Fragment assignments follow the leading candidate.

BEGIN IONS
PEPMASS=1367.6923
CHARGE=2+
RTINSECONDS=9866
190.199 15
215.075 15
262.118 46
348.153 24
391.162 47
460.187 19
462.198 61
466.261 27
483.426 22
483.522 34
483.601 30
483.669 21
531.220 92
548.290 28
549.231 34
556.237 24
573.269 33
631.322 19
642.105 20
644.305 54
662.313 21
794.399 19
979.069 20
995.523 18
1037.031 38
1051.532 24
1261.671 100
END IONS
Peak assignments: 466.26 y4, 1051.53 y10, 1261.67 y12 +PI, 1037.03 y19^2+, 262.12 b2 +NF, 391.16 b3 +E, 462.20 b4 +A, 549.23 b5 +S, 662.31 b6 +I, 531.22 b5-H2O, 644.31 b6-H2O, 348.15 internal FEA
Likeliest peptide: NFEASIPVGFFTYPISQAADITAFK
Chance of being right: 90%
Modified residues: none | Elemental formula: C130H188N28O37 | Precursor mass error: +0.4 ppm | Matched intensity: 63% | Backbone bonds with an ion: 8 of 24 | Neutral mass: 2733.370 Da | Residues the ladder does not order: N1-F2, P7-Y13, P14-I15, S16-I21, T22-K25

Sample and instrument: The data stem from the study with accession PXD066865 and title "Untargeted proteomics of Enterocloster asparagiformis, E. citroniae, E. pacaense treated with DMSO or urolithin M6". Conditions of this sample: material: cell lysate; treatment: vehicle (DMSO); time: 4 h. Enzymatic digestion was performed using trypsin. MS used: Orbitrap Fusion.